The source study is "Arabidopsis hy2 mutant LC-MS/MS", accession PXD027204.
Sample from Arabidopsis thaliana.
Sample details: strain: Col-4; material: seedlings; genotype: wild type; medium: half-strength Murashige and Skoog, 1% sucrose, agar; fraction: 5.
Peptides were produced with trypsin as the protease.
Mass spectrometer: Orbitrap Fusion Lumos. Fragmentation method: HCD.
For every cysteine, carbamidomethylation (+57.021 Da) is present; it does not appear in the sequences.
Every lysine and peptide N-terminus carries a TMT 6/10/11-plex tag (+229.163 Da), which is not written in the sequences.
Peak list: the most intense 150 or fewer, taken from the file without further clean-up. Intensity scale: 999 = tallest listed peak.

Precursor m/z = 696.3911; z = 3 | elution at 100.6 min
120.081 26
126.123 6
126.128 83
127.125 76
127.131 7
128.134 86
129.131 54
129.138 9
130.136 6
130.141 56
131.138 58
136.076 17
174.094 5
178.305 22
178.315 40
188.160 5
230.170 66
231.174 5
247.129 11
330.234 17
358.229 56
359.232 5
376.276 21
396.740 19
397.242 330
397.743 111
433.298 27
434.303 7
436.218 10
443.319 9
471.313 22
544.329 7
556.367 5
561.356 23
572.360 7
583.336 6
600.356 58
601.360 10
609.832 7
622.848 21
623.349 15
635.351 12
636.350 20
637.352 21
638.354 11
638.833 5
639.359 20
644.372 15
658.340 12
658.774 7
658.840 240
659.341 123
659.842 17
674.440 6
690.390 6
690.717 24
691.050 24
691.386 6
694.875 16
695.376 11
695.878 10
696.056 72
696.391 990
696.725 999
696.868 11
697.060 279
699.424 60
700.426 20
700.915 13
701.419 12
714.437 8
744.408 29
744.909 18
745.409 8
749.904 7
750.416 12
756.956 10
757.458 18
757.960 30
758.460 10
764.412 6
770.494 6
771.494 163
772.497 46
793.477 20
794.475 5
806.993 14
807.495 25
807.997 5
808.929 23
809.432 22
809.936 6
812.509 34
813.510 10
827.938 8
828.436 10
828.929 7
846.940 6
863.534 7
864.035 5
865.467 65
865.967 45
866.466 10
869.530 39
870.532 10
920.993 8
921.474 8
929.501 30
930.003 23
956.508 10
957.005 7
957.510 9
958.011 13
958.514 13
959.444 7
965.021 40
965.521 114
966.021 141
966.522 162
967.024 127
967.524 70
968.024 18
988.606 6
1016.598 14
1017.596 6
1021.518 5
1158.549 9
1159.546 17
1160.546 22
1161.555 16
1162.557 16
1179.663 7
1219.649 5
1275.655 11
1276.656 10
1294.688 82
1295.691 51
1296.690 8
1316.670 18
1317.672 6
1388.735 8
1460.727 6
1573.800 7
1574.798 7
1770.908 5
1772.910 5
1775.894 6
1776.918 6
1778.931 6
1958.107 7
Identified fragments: 376.276 -> y(1), 433.298 -> y(2), 561.356 -> y(3), 674.440 -> y(4), 771.494 -> y(5), 1275.655 -> y(9), 1388.735 -> y(10), 744.408 -> y(11)++, 808.929 -> y(12)++, 865.467 -> y(13)++, 358.229 -> b(1), 471.313 -> b(2), 600.356 -> b(3), 699.424 -> b(4), 812.509 -> b(5), 869.530 -> b(6), 1016.598 -> b(7), 1179.663 -> b(8), 1316.670 -> b(9), 544.329 -> y(3)-NH3, 330.234 -> a(1), 443.319 -> a(2), 572.360 -> a(3), 988.606 -> a(7), 690.390 -> p-H2O+++, 690.717 -> p-NH3+++, 696.391 -> p+++, 120.081 -> immonium F, 136.076 -> immonium Y, 230.170 -> cleaved tag, 126.123 -> reporter, 126.128 -> reporter, 127.125 -> reporter, 127.131 -> reporter, 128.134 -> reporter, 129.131 -> reporter, 129.138 -> reporter, 130.136 -> reporter, 130.141 -> reporter, 131.138 -> reporter, 231.174 -> cleaved tag iso1, 359.232 -> b(1) iso1, 434.303 -> y(2) iso1, 601.360 -> b(3) iso1, 691.050 -> p-NH3+++ iso1, 691.386 -> p-NH3+++ iso2, 696.725 -> p+++ iso1, 697.060 -> p+++ iso2, 700.426 -> b(4) iso1, 744.909 -> y(11)++ iso1, 745.409 -> y(11)++ iso2, 772.497 -> y(5) iso1, 809.432 -> y(12)++ iso1, 809.936 -> y(12)++ iso2, 813.510 -> b(5) iso1, 865.967 -> y(13)++ iso1, 866.466 -> y(13)++ iso2, 870.532 -> b(6) iso1, 1017.596 -> b(7) iso1, 1276.656 -> y(9) iso1, 1317.672 -> b(9) iso1
Sequence: QIEVLGFYDPLQGK + a sodium ion in place of a proton (+21.982 Da) (site open)
Match confidence: 0.90
Other candidates: none in contention
Observed mass: 2086.151 Da